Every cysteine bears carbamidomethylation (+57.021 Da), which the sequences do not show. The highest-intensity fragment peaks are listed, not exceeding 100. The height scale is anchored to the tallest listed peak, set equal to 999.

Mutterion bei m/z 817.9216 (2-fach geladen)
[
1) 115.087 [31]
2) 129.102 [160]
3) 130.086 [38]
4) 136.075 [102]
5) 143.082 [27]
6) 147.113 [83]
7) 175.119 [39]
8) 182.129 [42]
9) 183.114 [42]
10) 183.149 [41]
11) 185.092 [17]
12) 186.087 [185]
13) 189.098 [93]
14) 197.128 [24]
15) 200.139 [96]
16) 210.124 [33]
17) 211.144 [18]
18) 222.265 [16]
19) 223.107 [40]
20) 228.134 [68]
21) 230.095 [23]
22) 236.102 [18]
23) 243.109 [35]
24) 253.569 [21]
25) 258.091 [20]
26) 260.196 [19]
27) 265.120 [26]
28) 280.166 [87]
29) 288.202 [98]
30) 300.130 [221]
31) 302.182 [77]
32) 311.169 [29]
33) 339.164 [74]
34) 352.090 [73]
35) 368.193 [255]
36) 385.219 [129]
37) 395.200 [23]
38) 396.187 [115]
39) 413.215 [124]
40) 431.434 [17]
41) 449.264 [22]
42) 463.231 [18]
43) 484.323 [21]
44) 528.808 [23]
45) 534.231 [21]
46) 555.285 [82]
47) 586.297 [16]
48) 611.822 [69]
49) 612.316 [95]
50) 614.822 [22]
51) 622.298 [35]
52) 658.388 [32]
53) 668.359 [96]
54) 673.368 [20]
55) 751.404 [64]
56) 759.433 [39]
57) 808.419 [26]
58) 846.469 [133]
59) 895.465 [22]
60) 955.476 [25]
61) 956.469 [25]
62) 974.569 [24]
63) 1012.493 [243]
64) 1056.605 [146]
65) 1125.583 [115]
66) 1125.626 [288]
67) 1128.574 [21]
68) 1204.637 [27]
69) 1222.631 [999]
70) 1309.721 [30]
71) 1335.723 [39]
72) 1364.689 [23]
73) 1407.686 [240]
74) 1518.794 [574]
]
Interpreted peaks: 147.113 y1 +K | 555.285 y5 | 668.359 y6 +L | 955.476 y9 +GTE | 1012.493 y10 +G | 1125.583 y11 +L | 1222.631 y12 +P | 611.822 y12(2+) | 1335.723 y13 +L | 300.130 b4 | 413.215 b5 +L | 129.102 y1-18 | 130.086 y1-17 | 1204.637 y12-18 | 395.200 b5-18 | 396.187 b5-17 | 385.219 a5 | 228.134 internal LGG | 243.109 internal GGQ | 136.075 imm Y
Peptide: GGGQLPLGGTELTSGYK
Assignment confidence: near certain, 99%
Chemical formula: C71H115N19O25; Explained intensity: 44%; Cleavages seen: 8 of 16; Source protein: Malate dehydrogenase (NEMVEDRAFT_v1g202059, A7RTU3); Stretches of unproven order: G1-Q4, G9-E11, T13-Y16

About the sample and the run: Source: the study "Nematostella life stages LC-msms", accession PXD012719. The biological source of the sample is Nematostella vectensis. Enzyme used for proteolysis: trypsin. The spectra were recorded on Q Exactive. Fragment peaks have been charge-reduced to 1+ wherever their charge could be determined.